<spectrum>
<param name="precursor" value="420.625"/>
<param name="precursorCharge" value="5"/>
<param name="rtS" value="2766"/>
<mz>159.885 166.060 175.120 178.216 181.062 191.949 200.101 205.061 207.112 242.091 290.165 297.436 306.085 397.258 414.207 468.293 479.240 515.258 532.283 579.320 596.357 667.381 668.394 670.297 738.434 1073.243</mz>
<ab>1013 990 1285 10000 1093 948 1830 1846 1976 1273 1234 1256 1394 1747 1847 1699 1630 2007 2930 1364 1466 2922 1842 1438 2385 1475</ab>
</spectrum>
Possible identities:
1. RQETK[+114.0429]EAQLYAAQAHLK [confident, 99%]
Modified residues: a diglycine remnant of ubiquitin on K5
Molecular formula: C90H147N29O29
Explained intensity: 36%
Cleavages seen: 8 of 16
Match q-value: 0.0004
Protein: Nuclear autoantigenic sperm protein (NASP, P49321)
Observed mass: 2098.089 Da
Peak identities: 290.165 -> y5-NH3²⁺; 397.258 -> y3; 414.207 -> b3; 468.293 -> y4; 479.240 -> b7²⁺; 515.258 -> b4; 579.320 -> y5-NH3; 596.357 -> y5; 667.381 -> y6; 738.434 -> y7

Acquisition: Taxonomy: Homo sapiens. Sample details: strain: HEK293T; material: cells; genotype: mysterin RING finger and RZ finger mutant (H4014N/H4509A) overexpression; extract: K-ε-GG ubiquitin remnant peptide enrichment. The protein sample was treated with trypsin for digestion. Data were collected with HCD fragmentation on Orbitrap Fusion Lumos.